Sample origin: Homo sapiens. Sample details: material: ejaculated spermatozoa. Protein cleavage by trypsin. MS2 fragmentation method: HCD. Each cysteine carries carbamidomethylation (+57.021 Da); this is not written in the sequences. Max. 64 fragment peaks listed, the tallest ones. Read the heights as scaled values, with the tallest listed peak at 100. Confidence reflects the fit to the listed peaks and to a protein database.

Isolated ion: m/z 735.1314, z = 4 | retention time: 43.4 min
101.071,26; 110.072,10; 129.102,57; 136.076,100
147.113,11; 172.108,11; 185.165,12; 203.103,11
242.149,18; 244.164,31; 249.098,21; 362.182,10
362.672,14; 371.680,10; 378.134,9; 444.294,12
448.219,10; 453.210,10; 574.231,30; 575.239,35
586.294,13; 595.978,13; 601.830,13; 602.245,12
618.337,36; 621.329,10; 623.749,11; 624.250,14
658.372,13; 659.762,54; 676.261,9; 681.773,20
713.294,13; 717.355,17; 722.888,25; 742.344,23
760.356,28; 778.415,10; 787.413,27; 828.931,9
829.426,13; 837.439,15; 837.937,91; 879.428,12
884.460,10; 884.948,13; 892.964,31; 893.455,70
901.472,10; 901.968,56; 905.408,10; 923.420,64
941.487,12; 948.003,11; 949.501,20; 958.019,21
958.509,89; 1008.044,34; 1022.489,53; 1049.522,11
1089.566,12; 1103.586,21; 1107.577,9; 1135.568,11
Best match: KQGGSQSSYVLQTEELVANKQQ[+0.9840]RETK, probability 0.35 or KQGGSQSSYVLQTEELVAN[+0.9840]KQQRETK, probability 0.30 or KQGGSQSSYVLQTEELVANKQ[+0.9840]QRETK, probability 0.25
From protein: Semenogelin-1 (SEMG1, P04279); Organism: Homo sapiens; Observed mass: 2936.496 Da
Explained peaks (first sequence):
101.071,26 (immonium Q); 110.072,10 (unassigned); 129.102,57 (y1-H2O); 136.076,100 (immonium Y)
147.113,11 (y1); 172.108,11 (unassigned); 185.165,12 (unassigned); 203.103,11 (unassigned)
242.149,18 (int(LQ)); 244.164,31 (unassigned); 249.098,21 (unassigned); 362.182,10 (unassigned)
362.672,14 (unassigned); 371.680,10 (b8-H2O++); 378.134,9 (unassigned); 444.294,12 (unassigned)
448.219,10 (unassigned); 453.210,10 (b9-H2O++); 574.231,30 (unassigned); 575.239,35 (unassigned)
586.294,13 (b6); 595.978,13 (unassigned); 601.830,13 (y10++); 602.245,12 (unassigned)
618.337,36 (unassigned); 621.329,10 (unassigned); 623.749,11 (unassigned); 624.250,14 (unassigned)
658.372,13 (y11++); 659.762,54 (unassigned); 676.261,9 (unassigned); 681.773,20 (unassigned)
713.294,13 (unassigned); 717.355,17 (unassigned); 722.888,25 (y12++); 742.344,23 (b8-H2O)
760.356,28 (b8); 778.415,10 (y13-H2O++); 787.413,27 (y13++); 828.931,9 (y14-H2O++)
829.426,13 (y14-NH3++); 837.439,15 (unassigned); 837.937,91 (y14++); 879.428,12 (unassigned)
884.460,10 (unassigned); 884.948,13 (unassigned); 892.964,31 (y15-H2O++); 893.455,70 (y15-NH3++)
901.472,10 (y7-NH3); 901.968,56 (y15++); 905.408,10 (b9-H2O); 923.420,64 (b9)
941.487,12 (unassigned); 948.003,11 (unassigned); 949.501,20 (y16-H2O++); 958.019,21 (unassigned)
958.509,89 (y16++); 1008.044,34 (y17++); 1022.489,53 (b10); 1049.522,11 (unassigned)
1089.566,12 (y18++); 1103.586,21 (y9); 1107.577,9 (a11); 1135.568,11 (b11)